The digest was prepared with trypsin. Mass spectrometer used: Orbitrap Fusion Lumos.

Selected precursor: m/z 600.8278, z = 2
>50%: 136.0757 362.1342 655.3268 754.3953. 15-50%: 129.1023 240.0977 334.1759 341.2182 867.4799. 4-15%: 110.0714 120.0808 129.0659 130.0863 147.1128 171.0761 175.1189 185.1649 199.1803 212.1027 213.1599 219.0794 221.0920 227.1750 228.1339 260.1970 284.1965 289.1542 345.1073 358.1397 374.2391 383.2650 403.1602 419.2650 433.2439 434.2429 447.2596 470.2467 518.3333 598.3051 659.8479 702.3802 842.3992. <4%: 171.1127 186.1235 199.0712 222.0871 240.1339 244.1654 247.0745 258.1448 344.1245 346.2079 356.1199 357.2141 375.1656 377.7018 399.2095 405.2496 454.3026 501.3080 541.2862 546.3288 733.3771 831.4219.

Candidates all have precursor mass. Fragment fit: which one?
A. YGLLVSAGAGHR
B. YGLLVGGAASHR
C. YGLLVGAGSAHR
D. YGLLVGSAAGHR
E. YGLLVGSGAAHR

B, sequence YGLLVGGAASHR.

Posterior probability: 99%
Annotated peaks: y7 at 655.3268 | Y immonium at 136.0757 | y8 at 754.3953 | b3 at 334.1759 | y9 at 867.4799 | b2 at 221.0920 | y6 at 598.3051 | b4 at 447.2596 | y1 at 175.1189 | a4 at 419.2650 | y9²⁺ at 434.2429 | int. GLL at 284.1965 | int. LV-CO at 185.1649 | a5 at 518.3333 | int. LL at 227.1750 | int. LV at 213.1599 | int. GLLV at 383.2650 | int. GA at 129.0659 | H immonium at 110.0714 | y4 at 470.2467 | int. LL-CO at 199.1803 | y3 at 399.2095 | int. GL at 171.1127 | b5 at 546.3288 | y5 at 541.2862 | y8²⁺ at 377.7018